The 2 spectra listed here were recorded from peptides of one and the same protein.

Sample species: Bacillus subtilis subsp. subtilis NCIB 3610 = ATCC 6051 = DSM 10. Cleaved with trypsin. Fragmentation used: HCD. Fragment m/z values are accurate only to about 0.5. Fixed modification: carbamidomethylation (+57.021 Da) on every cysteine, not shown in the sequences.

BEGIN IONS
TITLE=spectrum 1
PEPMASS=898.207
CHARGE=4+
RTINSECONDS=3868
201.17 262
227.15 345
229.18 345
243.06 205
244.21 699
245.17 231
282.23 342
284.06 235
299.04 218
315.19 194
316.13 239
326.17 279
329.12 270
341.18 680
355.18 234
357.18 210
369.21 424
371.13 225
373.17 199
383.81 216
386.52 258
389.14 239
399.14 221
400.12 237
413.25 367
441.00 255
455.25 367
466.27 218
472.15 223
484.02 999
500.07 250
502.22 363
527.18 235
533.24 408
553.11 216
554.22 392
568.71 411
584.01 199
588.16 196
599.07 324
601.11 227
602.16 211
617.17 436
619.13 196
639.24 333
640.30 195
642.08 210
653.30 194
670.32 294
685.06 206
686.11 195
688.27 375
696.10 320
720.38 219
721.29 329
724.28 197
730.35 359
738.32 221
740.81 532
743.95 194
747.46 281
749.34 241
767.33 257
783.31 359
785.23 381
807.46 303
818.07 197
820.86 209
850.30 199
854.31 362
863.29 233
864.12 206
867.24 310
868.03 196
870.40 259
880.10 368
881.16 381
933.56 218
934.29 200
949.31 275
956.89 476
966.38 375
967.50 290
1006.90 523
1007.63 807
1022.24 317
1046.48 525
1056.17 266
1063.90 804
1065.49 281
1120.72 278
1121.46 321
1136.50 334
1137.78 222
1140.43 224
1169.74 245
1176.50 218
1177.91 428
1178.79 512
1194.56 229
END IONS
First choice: ALNNPEVEVVAVNDLTDANMLAHLLQYDSVHGK - very high, 99%
Ion assignments:
b3	299.04
y3	341.18
b4	413.25
y5	527.18
b6	639.24
b7-H2O	720.38
b7	738.32
b8-NH3	850.30
b8	867.24
y8	933.56
y17++	956.89
b9	966.38
b9 iso1	967.50
y18++	1006.90
y9	1046.48
y19++	1063.90
b10	1065.49
y20++	1121.46
b11	1136.50
y21++	1177.91

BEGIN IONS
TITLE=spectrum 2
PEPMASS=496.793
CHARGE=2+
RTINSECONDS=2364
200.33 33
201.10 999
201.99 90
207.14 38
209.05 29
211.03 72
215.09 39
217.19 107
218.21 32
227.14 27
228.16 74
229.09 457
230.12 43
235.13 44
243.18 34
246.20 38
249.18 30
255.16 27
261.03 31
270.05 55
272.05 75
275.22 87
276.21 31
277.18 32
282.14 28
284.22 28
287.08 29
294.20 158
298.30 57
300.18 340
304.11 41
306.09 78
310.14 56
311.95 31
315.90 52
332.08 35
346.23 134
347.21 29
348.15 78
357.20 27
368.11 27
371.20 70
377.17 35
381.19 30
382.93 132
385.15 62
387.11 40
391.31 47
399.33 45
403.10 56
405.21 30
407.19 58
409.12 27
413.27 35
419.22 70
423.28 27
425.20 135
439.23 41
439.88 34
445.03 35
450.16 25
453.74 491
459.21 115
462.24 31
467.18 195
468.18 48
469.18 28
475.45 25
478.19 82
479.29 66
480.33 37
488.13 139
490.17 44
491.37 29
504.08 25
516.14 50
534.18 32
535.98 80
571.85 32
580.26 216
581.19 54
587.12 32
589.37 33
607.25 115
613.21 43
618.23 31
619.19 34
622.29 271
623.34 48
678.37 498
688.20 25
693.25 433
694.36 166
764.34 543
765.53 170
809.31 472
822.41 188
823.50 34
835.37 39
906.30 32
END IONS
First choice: DLAAYIAKK - very high, 99%
Ion assignments:
a2	201.10
b2-H2O	211.03
b2	229.09
a3	272.05
y2	275.22
b3-H2O	282.14
b3	300.18
y3	346.23
b4	371.20
y7++	382.93
y4	459.21
b5	534.18
y5	622.29
y5 iso1	623.34
y6	693.25
y6 iso1	694.36
y7	764.34
y7 iso1	765.53

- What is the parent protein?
  Glyceraldehyde-3-phosphate dehydrogenase 1 (gapA, P09124).

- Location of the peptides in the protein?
  ALNNPEVEVVAVNDLTDANMLAHLLQYDSVHGK (21-53), DLAAYIAKK (325-333).

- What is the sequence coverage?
  Covered: 42 of 335 residues = 13%.